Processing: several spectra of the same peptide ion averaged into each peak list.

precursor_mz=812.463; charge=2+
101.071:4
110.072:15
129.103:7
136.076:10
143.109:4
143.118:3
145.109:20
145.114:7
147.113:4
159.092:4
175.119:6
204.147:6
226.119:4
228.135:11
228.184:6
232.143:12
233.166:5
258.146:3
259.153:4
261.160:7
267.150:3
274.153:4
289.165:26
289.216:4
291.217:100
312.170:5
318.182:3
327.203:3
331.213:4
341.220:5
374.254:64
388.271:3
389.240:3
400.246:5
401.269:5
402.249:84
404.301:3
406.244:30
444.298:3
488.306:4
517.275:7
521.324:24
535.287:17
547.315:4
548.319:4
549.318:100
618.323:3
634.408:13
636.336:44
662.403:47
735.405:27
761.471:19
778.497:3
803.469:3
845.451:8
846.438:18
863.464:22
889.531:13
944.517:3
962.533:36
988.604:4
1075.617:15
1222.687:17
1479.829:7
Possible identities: {"(+144.10)-SGIFIVQVTEDK(+144.10)": "99%"}
Mods: an iTRAQ 4-plex tag on the N-terminus and an iTRAQ 4-plex tag on K12
Molecular formula: C68[13C]6H122N16[15N]2O22
Monoisotopic mass: 1622.9123 Da
Bonds covered: 11 of 11
Annotation:
m/z 291.217: y1 +K(+144.10)
m/z 406.244: y2 +D
m/z 535.287: y3 +E
m/z 636.336: y4 +T
m/z 735.405: y5 +V
m/z 863.464: y6 +Q
m/z 962.533: y7 +V
m/z 1075.617: y8 +I
m/z 1222.687: y9 +F
m/z 232.143: b1 +(+144.10)-S
m/z 289.165: b2 +G
m/z 402.249: b3 +I
m/z 549.318: b4 +F
m/z 662.403: b5 +I
m/z 761.471: b6 +V
m/z 889.531: b7 +Q
m/z 988.604: b8 +V
m/z 517.275: y3-H2O
m/z 618.323: y4-H2O
m/z 845.451: y6-H2O
m/z 846.438: y6-NH3
m/z 944.517: y7-H2O
m/z 204.147: a1
m/z 374.254: a3
m/z 521.324: a4
m/z 634.408: a5
m/z 803.469: parent-H2O++
m/z 228.135: internal VQ
m/z 233.166: internal IF-CO
m/z 261.160: internal IF
m/z 318.182: internal GIF
m/z 327.203: internal VQV
m/z 341.220: internal IVQ
m/z 101.071: imm(Q)
m/z 145.109: whole tag

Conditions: Sample: Plasmodium falciparum. Precursor fragmentation: HCD.